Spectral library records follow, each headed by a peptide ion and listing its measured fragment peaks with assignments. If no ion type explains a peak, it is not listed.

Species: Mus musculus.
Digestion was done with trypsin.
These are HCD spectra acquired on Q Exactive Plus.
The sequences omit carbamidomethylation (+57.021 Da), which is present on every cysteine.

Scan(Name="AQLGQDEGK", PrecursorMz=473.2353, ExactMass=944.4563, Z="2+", data={
    84.045: (1010, "immonium E-H2O"),
    84.081: (1719, "immonium K-NH3"),
    86.097: (4866, "immonium L/I"),
    101.071: (965, "immonium Q"),
    102.055: (561, "immonium E"),
    129.102: (2827, "y1-H2O"),
    130.086: (605, "y1-NH3"),
    147.113: (1287, "y1"),
    172.108: (699, "a2"),
    183.076: (5435, "b2-NH3"),
    186.087: (537, "int. GQ"),
    186.124: (397, "y2-H2O"),
    200.103: (10000, "b2"),
    204.134: (2030, "y2"),
    299.171: (616, "int. QLG"),
    301.115: (537, "int. GQD"),
    313.186: (457, "b3"),
    315.166: (1486, "y3-H2O"),
    333.177: (1689, "y3"),
    414.198: (439, "int. LGQD"),
    428.712: (1055, "y8-H2O 2+"),
    430.157: (380, "int. GQDE"),
    448.204: (1926, "y4"),
    559.238: (477, "y5-NH3"),
    576.263: (485, "y5"),
    633.283: (6274, "y6"),
    728.360: (390, "y7-H2O"),
    746.368: (6807, "y7"),
    857.400: (1014, "y8-NH3")
})
ID confidence: high

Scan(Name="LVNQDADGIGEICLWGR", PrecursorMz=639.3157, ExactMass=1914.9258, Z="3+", data={
    133.043: (1193, "immonium C(cam)"),
    159.091: (2467, "immonium W"),
    175.119: (3584, "y1"),
    185.164: (2273, "a2"),
    213.159: (1849, "b2"),
    232.140: (2698, "y2"),
    418.219: (4302, "y3"),
    531.300: (3291, "y4"),
    691.334: (10000, "y5"),
    804.416: (3850, "y6"),
    813.370: (1421, "b8"),
    933.455: (1191, "y7"),
    990.483: (6562, "y8")
})
ID confidence: high